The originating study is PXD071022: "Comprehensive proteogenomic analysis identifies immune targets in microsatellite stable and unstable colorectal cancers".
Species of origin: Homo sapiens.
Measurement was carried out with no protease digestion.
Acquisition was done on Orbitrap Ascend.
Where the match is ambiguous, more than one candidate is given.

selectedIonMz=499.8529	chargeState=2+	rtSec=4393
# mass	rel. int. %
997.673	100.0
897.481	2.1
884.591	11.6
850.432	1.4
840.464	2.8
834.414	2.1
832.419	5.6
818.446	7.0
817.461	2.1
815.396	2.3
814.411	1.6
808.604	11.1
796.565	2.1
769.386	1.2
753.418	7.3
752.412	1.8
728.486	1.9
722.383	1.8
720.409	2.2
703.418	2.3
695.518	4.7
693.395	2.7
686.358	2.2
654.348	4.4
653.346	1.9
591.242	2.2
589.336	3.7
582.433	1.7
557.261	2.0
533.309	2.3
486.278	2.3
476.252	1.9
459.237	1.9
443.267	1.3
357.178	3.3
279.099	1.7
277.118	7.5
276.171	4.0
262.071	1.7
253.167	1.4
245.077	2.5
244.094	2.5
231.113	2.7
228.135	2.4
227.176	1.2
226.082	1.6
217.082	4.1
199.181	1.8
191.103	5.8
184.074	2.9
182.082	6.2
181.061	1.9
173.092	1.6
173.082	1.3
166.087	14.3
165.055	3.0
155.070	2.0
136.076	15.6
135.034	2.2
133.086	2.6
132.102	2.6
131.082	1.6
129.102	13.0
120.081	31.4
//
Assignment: KKVLLLITA (confidence 0.90)
PTMs: none | Elemental formula: C48H91N11O11 | Error: +1.3 ppm | Explained intensity: 7% | Cleavages seen: 3 of 8 | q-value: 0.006 | Source protein: Follicular dendritic cell secreted peptide (FDCSP, Q8NFU4) | Protein positions: 2-10 | Taxon: Homo sapiens | Precursor neutral mass: 997.691 Da | Stretches of unproven order: K1-L5, T8-A9
Fragment ions: 173.09 y2-H2O | 191.10 y2 | 582.43 b5 | 695.52 b6 | 808.60 b7